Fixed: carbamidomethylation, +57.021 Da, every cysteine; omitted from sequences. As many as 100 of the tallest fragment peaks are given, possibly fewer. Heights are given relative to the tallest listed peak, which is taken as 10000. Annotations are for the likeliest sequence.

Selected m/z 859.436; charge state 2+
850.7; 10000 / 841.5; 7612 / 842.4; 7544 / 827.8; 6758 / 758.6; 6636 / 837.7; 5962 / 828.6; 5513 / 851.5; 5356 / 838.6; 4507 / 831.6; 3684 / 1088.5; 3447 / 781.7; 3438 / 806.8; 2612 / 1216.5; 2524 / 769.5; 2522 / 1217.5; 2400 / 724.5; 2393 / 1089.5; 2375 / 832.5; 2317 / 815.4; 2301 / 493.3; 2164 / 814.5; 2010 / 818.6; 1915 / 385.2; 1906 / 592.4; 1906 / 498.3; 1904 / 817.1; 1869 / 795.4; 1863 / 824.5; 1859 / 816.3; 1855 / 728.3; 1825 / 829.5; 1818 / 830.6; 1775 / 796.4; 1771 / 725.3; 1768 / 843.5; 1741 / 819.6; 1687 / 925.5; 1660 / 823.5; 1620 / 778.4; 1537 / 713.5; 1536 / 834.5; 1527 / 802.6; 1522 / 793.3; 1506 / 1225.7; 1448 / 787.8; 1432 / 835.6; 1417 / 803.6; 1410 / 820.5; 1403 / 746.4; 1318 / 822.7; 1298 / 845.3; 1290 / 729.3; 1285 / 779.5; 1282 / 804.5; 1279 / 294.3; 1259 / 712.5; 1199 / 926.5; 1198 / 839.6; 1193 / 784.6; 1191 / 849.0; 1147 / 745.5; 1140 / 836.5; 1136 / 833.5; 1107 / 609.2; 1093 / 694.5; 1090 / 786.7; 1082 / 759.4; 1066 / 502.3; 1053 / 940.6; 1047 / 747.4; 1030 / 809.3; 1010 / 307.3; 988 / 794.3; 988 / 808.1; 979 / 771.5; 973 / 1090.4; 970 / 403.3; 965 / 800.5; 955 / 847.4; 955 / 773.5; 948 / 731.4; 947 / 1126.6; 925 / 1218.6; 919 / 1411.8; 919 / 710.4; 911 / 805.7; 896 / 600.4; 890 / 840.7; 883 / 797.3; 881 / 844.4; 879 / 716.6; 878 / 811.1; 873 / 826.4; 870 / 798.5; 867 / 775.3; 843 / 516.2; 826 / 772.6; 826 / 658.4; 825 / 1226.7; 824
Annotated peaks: 307.3 -> y2; 493.3 -> y3; 592.4 -> y4; 778.4 -> y6; 925.5 -> y7; 1088.5 -> y8; 1216.5 -> y9; 758.6 -> y12++; 403.3 -> b4; 502.3 -> b5; 793.3 -> b7; 940.6 -> b8; 1126.6 -> b10; 1225.7 -> b11; 1411.8 -> b12; 385.2 -> b4-H2O; 775.3 -> b7-H2O; 850.7 -> parent-H2O++; 794.3 -> b7 isotope; 926.5 -> y7 isotope; 1089.5 -> y8 isotope; 1217.5 -> y9 isotope; 1226.7 -> b11 isotope
Candidate sequences: {"SDSLVKYFSVVWCK": "99%"}
Elemental formula: C80H120N18O22S
Share of listed intensity explained: 26%
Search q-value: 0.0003
Measured neutral mass: 1716.857 Da
Order not shown by the fragments: S1-D2, S3-L4, S9-V10, C13-K14

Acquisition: Data were collected with CID fragmentation on Orbitrap Fusion ETD. Fragments were measured at unit resolution, so match them within 0.5 m/z. Sample: chemically synthesised peptides.